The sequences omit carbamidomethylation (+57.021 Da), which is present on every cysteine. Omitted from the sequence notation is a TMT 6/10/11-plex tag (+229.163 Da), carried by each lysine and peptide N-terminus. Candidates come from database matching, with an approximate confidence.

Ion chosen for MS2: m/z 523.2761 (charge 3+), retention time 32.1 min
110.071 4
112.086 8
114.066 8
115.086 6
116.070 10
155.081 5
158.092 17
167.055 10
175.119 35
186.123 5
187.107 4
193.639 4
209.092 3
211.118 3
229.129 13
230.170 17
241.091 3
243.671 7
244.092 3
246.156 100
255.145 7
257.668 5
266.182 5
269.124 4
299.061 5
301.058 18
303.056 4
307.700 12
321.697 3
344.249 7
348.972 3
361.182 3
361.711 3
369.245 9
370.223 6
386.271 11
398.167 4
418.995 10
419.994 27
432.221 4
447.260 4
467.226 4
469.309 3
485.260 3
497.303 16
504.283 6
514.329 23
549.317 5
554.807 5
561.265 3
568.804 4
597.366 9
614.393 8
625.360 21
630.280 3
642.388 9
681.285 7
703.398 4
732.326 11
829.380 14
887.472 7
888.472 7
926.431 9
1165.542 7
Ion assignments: 112.086 [imm R-NH3], 155.081 [int(PG)], 158.092 [y1-NH3], 175.119 [y1], 193.639 [b1(2+)], 229.129 [y2-NH3], 230.170 [cleaved tag], 244.092 [int(NE)], 246.156 [y2], 257.668 [b2(2+)], 269.124 [int(PGN)], 321.697 [b3(2+)], 361.182 [y3], 361.711 [b4-NH3(2+)], 370.223 [b4(2+)], 386.271 [b1], 398.167 [int(PGNE)], 432.221 [y4], 447.260 [b6(2+)], 497.303 [b2-NH3], 504.283 [b7(2+)], 514.329 [b2], 561.265 [y5], 568.804 [b8(2+)], 614.393 [a3], 625.360 [b3-NH3], 642.388 [b3], 732.326 [y7], 829.380 [y8], 926.431 [y9]
Interpretation: RQQPPGNEADAR (0.99)
PTMs: only the fixed ones | Chemical formula: C61[13C]4H107N22[15N]O22 | Monoisotopic mass: 1566.8066 Da | Share of listed intensity explained: 62% | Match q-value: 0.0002 | Protein match: GPI ethanolamine phosphate transferase 3, catalytic subunit (PIGO, Q8TEQ8) | Organism: Homo sapiens | Observed mass: 1566.806 Da | Order taken from the database: none

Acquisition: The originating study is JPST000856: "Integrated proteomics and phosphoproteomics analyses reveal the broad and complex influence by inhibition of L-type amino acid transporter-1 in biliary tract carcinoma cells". The sample comes from Homo sapiens. Conditions of this sample: strain: KKU-100; material: biliary tract cancer cells; extract: whole proteome. Protein cleavage by trypsin. Analysis was carried out on Q Exactive.